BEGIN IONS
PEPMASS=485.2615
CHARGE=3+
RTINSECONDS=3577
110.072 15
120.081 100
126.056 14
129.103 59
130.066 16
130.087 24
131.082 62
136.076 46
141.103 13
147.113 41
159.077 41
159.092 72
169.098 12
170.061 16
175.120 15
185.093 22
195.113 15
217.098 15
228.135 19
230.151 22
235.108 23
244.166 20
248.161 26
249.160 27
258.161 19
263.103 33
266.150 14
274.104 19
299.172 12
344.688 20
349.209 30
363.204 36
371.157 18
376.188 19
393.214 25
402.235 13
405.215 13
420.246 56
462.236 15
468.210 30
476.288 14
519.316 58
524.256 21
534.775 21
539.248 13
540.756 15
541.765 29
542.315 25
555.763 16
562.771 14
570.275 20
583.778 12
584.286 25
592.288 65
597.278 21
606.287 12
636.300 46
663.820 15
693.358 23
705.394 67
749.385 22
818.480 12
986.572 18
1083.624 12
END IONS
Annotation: 129.103: y1-H2O | 130.087: y1-NH3 | 131.082: a2 | 141.103: int. PA-CO | 147.113: y1 | 159.077: b2 | 159.092: immonium W | 169.098: int. PA | 195.113: int. PP | 230.151: y2-H2O | 248.161: y2 | 266.150: int. PPA | 274.104: b3 | 344.688: y6-NH3^2 | 349.209: y3 | 363.204: int. PPPA | 371.157: b4 | 402.235: y4-H2O | 420.246: y4 | 468.210: b5 | 476.288: int. PPPAI | 519.316: y5 | 542.315: y10^2 | 636.300: b7 | 705.394: y6 | 749.385: b8 | 818.480: y7 | 986.572: y9 | 1083.624: y10
Peptide call: SADPPPAIWVATTK
Estimated confidence: confident, 99%
Close rivals: -
Chemical formula: C67H104N16O20; Calculated monoisotopic mass: 1452.7613 Da; Precursor mass error: +1.0 ppm; Organism: Homo sapiens

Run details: The sample was obtained from Homo sapiens. Sample details: material: bladder tissue; method: LC-MS/MS, Q Exactive HF. Protease: trypsin. Peptides were fragmented with HCD.